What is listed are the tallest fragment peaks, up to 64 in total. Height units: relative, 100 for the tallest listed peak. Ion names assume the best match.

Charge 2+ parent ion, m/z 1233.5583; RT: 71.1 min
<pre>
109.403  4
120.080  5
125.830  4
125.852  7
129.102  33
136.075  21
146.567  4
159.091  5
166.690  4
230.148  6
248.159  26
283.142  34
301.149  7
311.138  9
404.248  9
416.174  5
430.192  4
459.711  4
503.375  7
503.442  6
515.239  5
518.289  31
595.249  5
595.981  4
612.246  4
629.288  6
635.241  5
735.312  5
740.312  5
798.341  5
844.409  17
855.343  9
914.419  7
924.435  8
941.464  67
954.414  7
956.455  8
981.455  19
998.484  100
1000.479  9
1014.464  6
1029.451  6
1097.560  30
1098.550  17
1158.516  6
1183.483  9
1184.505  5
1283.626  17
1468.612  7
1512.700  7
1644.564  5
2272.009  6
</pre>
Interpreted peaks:
* 120.080 = immonium F
* 129.102 = y1-H2O
* 136.075 = immonium Y
* 159.091 = immonium W
* 230.148 = y2-H2O
* 248.159 = y2
* 283.142 = a2
* 301.149 = internal N[Deamidated]GK
* 311.138 = b2
* 404.248 = y4
* 416.174 = internal N[Deamidated]GKD
* 430.192 = internal EN[Deamidated]GK
* 518.289 = y5
* 740.312 = b6
* 844.409 = y8
* 855.343 = b7
* 924.435 = y9-NH3
* 941.464 = y9
* 954.414 = b8
* 956.455 = y18^2
* 981.455 = y10-NH3
* 998.484 = y10
* 1097.560 = y11
* 1183.483 = b10
* 1283.626 = y12
* 1468.612 = b12
* 1512.700 = y14
Plausible peptides:
1. YFEN[Deamidated]GKDVNDWVGPPNDNGVTK	near certain, 98%
PTMs: deamidation on N4; Theoretical neutral mass: 2465.1135 Da; Error: -4.7 ppm; Share of listed intensity explained: 77%; Protein match: Alpha-amylase 1A (AMY1A, P0DUB6); Protein positions: 362-383; Taxon: Homo sapiens; Precursor neutral mass: 2465.102 Da; Stretches of unproven order: Y1-F2, E3-N4, G5-K6, N9-D10, P15-D17, G19-V20, T21-K22

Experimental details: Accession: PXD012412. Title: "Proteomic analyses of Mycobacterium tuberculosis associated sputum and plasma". Organisms in this study: Mycobacterium tuberculosis and Homo sapiens. Experimental condition: extract: FASP tryptic digest. Protease: trypsin. MS2 spectra: HCD, acquired on Q Exactive.